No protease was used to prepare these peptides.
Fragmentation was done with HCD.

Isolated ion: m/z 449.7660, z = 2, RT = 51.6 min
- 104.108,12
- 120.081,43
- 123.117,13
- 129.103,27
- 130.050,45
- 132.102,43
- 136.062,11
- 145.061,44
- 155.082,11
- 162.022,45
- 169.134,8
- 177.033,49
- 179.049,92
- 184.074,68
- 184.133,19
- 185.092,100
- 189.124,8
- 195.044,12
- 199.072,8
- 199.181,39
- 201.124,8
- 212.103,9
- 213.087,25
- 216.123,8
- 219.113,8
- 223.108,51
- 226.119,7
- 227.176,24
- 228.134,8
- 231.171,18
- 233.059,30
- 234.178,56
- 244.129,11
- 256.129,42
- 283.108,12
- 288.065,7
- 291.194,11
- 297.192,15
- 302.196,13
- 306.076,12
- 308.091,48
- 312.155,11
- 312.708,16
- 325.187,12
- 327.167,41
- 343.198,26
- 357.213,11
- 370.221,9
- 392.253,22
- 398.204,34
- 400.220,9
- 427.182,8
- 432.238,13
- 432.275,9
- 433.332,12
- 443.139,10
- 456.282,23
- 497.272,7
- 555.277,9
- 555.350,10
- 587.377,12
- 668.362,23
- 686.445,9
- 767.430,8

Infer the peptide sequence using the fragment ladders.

From precursor m/z 449.7660 and charge 2+, the neutral mass comes to 897.517 Da.

The y ladder begins at 19.018 (water plus a proton) and is read from the C-terminus:
y1 132.102: +113.084 = L/I
y2 231.171: +99.069 = V
y 587.377: +356.206 = an open gap
y 686.445: +99.068 = V
Intact peptide (MH+) less the final y ion: 212.08 = a gap consistent with D + P

b-ion ladder, read starting at the N-terminus, from a single proton (1.007):
b2 213.087: +212.080 = a gap consistent with D + P
b3 312.155: +99.068 = V
b4 427.182: +115.027 = D
b5 555.277: +128.095 = K
b6 668.362: +113.085 = L/I
b7 767.430: +99.068 = V
Taking water and the last b ion from MH+ leaves 113.08 = L/I

Combined: [212.080 Da]VDKLVL. These steps give only the mass of each gap. Read L as L or I.

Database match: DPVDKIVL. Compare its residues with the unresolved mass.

- DP: calculated 212.080, observed 212.080
Whole peptide: calculated 897.517 Da, measured 897.517.

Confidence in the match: 99%
Peak identities:
132.102 → y1+
231.171 → y2+
587.377 → y5+
686.445 → y6+
392.253 → y7++
213.087 → b2+
312.155 → b3+
427.182 → b4+
555.277 → b5+
668.362 → b6+
767.430 → b7+
185.092 → a2+